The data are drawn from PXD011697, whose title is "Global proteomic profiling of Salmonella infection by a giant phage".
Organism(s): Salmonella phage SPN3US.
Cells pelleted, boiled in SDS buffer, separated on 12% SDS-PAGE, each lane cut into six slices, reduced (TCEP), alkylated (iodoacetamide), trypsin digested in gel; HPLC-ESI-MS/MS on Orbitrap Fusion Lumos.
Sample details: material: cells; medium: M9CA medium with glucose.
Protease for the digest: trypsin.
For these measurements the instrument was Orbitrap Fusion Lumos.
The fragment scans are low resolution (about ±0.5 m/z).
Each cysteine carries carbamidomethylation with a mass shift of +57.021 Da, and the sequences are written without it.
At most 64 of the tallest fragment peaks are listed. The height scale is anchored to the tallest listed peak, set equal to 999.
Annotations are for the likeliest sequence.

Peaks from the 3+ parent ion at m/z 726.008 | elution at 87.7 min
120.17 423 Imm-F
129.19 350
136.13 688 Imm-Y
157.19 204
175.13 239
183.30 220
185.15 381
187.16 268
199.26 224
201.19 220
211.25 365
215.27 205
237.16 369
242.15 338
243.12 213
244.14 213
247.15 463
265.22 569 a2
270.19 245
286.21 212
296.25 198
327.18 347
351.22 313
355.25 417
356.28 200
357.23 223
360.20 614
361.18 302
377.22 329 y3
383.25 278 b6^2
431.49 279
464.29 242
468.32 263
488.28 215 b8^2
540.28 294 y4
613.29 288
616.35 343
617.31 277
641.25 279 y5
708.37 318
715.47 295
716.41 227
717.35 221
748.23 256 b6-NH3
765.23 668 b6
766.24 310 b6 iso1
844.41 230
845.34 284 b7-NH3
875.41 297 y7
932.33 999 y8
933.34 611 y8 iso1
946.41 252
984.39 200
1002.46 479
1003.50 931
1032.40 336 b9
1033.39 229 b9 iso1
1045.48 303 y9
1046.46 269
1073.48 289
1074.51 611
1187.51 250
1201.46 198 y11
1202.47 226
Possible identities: {"YEQDDNPLGVIGSFTYTEK": 0.99}
Mods: none
Chemical formula: C97H142N22O35
Matched intensity: 35%
Backbone bonds with an ion: 9 of 18
Observed mass: 2175.002 Da